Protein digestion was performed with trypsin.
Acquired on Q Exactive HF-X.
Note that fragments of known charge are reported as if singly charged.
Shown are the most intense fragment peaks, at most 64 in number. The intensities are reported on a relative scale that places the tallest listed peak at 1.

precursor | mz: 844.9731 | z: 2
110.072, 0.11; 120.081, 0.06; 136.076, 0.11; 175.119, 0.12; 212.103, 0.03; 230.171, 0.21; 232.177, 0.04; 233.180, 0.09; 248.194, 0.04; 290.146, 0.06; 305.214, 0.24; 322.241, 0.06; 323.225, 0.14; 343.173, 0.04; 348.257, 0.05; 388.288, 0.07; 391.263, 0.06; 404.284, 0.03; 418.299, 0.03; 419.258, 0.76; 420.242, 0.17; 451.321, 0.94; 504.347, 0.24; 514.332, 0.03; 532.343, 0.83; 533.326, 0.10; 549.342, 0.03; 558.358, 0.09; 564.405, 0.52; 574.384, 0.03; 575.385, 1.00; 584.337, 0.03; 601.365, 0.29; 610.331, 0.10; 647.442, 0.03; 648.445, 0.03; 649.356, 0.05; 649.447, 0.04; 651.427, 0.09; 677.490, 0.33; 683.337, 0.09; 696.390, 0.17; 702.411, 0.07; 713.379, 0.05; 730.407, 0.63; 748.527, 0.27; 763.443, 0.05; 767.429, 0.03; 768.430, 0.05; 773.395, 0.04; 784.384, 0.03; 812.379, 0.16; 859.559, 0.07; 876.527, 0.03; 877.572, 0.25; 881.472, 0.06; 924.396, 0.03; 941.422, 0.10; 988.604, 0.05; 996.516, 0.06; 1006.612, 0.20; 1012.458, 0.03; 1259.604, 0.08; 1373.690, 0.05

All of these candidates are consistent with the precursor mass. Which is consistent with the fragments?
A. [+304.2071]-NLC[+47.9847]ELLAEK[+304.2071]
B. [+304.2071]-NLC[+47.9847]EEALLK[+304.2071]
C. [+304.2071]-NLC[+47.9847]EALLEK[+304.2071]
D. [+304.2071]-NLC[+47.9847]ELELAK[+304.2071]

Select B ([+304.2071]-NLC[+47.9847]EEALLK[+304.2071]).

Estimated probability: 0.90
Annotated peaks:
305.21 whole tag
391.26 a1
419.26 b1
451.32 y1
504.35 a2
514.33 b2-H2O
532.34 b2
564.41 y2
677.49 y3
683.34 b3
748.53 y4
784.38 a4
812.38 b4
859.56 y5-H2O
877.57 y5
924.40 b5-NH3
941.42 b5
988.60 y6-H2O
1006.61 y6
1012.46 b6